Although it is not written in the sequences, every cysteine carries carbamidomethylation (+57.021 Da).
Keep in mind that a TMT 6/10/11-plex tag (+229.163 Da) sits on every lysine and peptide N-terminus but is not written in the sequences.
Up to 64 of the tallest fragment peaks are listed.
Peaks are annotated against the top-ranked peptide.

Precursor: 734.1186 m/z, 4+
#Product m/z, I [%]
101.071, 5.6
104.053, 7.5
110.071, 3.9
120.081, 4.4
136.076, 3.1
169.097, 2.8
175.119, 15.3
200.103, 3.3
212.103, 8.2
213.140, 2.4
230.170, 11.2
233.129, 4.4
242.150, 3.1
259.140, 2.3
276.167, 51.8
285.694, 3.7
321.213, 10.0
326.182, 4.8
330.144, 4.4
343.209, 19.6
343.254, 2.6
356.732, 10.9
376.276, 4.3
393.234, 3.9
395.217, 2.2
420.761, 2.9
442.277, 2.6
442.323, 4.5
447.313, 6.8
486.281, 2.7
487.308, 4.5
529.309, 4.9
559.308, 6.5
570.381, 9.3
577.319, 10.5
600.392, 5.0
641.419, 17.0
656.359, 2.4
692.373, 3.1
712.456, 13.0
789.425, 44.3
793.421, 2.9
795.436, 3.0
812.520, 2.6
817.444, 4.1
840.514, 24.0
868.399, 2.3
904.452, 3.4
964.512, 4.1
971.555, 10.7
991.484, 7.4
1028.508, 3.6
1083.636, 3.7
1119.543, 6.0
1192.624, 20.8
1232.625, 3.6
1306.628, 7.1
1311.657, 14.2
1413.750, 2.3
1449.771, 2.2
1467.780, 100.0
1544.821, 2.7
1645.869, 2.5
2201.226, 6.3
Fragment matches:
| m/z | ion |
|---|---|
| 104.053 | immonium M |
| 136.076 | immonium Y |
| 175.119 | y1 |
| 230.170 | cleaved tag |
| 393.234 | b1 |
| 559.308 | b3-H2O |
| 577.319 | b3 |
| 656.359 | b4-H2O |
| 793.421 | y6 |
| 1028.508 | b8-H2O |
| 1232.625 | b10 |
| 1306.628 | y11 |
Candidates, best first:
* YPSPPMGSVSAPNLPTAEDNLEYVR [fairly high, 90%]
Chemical formula: C127[13C]4H202N31[15N]O42S
Monoisotopic mass: 2932.4480 Da
Explained intensity: 13%
Cleavages seen: 6 of 24
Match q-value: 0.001
Protein: Crk-like protein (CRKL, P46109)
Organism: Homo sapiens

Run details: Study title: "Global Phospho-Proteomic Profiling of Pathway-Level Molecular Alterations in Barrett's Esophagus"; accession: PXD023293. Species: Homo sapiens. Sample conditions: material: esophageal biopsy; multiplexed: Barrett's esophagus, paired adjacent normal and non-Barrett's control biopsies. Digestion was done with trypsin. Acquired on Q Exactive HF-X. Note that fragments of known charge are reported as if singly charged.